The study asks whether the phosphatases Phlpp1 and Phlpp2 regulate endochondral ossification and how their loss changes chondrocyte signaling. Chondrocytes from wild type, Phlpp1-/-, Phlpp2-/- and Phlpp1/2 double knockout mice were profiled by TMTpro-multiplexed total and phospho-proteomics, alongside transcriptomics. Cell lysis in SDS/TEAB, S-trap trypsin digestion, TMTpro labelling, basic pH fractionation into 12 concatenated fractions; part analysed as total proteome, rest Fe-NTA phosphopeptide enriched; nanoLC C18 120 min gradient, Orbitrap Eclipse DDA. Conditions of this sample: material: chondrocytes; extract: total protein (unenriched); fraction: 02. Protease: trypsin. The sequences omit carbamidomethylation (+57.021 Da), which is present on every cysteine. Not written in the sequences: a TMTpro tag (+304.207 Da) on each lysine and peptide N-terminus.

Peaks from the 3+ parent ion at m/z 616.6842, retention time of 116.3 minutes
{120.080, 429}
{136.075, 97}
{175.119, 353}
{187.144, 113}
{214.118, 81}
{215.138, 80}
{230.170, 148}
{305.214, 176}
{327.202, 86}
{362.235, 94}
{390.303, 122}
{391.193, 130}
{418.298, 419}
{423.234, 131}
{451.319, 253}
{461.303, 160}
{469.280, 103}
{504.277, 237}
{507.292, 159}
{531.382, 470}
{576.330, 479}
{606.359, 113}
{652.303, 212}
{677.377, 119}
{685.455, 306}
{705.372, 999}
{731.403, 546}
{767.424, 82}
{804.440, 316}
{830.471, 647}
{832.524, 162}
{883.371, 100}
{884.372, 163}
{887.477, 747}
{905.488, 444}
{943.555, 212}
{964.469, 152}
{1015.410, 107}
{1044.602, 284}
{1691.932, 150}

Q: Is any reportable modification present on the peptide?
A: Yes, modified as follows: deamidation on N13.

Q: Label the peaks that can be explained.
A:
175.119 y1 +R
391.193 y3 +TN(+0.98)
504.277 y4 +L
731.403 y6 +NI
830.471 y7 +V
943.555 y8 +I
1044.602 y9 +T
362.235 b1 +G
461.303 b2 +V
576.330 b3 +D
705.372 b4 +E
804.440 b5 +V
905.488 b6 +T
887.477 b6-H2O
677.377 a4
187.144 internal TI-CO
214.118 internal VN
215.138 internal TI
327.202 internal IVN
305.214 intact tag

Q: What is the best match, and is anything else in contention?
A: GVDEVTIVNILTN(+0.98)R
ID confidence: 98%

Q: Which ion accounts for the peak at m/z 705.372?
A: At m/z 705.372: b4, corresponding to the first 4 residues (GVDE), charge 1+.

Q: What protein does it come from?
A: Annexin A2 (Anxa2, P07356), residues 50 to 63.